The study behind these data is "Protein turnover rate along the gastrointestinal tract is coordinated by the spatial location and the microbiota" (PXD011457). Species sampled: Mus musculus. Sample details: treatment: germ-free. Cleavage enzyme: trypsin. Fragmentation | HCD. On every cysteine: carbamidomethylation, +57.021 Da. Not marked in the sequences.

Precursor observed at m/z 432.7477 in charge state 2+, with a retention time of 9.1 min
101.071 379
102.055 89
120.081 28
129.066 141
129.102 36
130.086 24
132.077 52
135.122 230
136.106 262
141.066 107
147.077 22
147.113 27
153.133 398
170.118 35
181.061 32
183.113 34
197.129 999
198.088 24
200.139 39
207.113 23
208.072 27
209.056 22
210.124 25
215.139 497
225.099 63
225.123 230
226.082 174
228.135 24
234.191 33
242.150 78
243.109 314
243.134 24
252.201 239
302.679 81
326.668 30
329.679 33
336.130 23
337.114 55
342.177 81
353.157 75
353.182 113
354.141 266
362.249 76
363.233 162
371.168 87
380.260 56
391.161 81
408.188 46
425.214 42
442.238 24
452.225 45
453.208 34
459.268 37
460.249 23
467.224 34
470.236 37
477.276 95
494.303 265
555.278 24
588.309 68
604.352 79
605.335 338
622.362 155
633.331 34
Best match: ELQNQVK[+6.0201] (confidence 0.99)
Modifications: a heavy SILAC label on K7 | Elemental formula: C30[13C]6H63N11O13 | Calculated monoisotopic mass: 863.4808 Da | Bond coverage: 5 of 6 | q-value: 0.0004 | From protein: Keratin, type I cytoskeletal 20 (Krt20, Q9D312) | Taxon: Mus musculus
Labelled peaks: {"a2": 215.139, "y1": 153.133, "Imm-Q": 101.071, "y5-NH3": 605.335, "internal QN": 243.109, "y4": 494.303, "y1-NH3": 136.106, "y2": 252.201, "y1-H2O": 135.122, "b2-H2O": 225.123, "y3-NH3": 363.233, "y5": 622.362, "b3-H2O": 353.182, "y4-NH3": 477.276, "a1": 102.055, "internal QNQ": 371.168, "internal NQV": 342.177, "internal LQ": 242.150, "y3-H2O": 362.249, "y3": 380.260, "internal QV-CO": 200.139, "internal QNQV": 470.236, "b4-H2O": 467.224, "y2-H2O": 234.191, "b2": 243.134, "internal QV": 228.135}